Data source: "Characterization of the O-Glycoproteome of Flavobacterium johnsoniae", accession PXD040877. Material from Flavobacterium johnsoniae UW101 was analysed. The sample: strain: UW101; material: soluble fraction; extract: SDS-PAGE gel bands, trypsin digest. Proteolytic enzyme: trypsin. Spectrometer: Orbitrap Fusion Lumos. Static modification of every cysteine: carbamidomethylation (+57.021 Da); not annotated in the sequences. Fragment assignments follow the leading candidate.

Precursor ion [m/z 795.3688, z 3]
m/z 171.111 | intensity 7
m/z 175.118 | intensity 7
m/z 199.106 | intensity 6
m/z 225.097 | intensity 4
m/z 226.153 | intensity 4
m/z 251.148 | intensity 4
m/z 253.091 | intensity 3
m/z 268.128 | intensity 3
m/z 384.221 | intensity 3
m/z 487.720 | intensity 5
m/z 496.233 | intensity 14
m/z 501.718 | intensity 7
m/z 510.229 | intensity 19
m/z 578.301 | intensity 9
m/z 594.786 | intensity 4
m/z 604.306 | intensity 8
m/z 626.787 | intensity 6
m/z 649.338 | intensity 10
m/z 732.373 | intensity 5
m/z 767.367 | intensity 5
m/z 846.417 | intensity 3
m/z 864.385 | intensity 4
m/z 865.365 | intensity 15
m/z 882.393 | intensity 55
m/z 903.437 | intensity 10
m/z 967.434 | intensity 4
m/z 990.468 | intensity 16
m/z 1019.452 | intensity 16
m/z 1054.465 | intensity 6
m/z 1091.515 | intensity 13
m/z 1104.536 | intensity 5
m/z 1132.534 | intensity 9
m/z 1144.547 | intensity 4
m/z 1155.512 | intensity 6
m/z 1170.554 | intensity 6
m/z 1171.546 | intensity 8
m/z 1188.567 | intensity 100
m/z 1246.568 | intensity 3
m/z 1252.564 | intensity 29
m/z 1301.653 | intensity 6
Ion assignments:
171.111  internal PT-CO
175.118  y1
199.106  internal PT
225.097  internal DH-CO
226.153  b2
251.148  internal HL
253.091  internal DH
384.221  b4
501.718  b9-NH3^2+
510.229  b9^2+
578.301  y5
594.786  y12-CH4SO^2+
604.306  b6
626.787  y12^2+
649.338  y6
732.373  y7-CH4SO
767.367  b7
846.417  y8-CH4SO
864.385  b8-H2O
865.365  b8-NH3
882.393  b8
903.437  y9-CH4SO
967.434  y9
990.468  y10-CH4SO
1019.452  b9
1054.465  y10
1091.515  y11-CH4SO
1104.536  a10
1132.534  b10
1155.512  y11
1188.567  y12-CH4SO
1252.564  y12
1301.653  y13-CH4SO
Rank 1: [+26.0157]-KASAGYYDHLPTSGNM[+15.9949]AGQAFR
Confidence: good, 90%
Competing matches: none
Mass error: -7.1 ppm | Cleavages seen: 13 of 21 | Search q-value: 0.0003 | Precursor neutral mass: 2383.085 Da | Order taken from the database: K1-A2, S3-A4, G5-Y6, G14-M16, G18-F21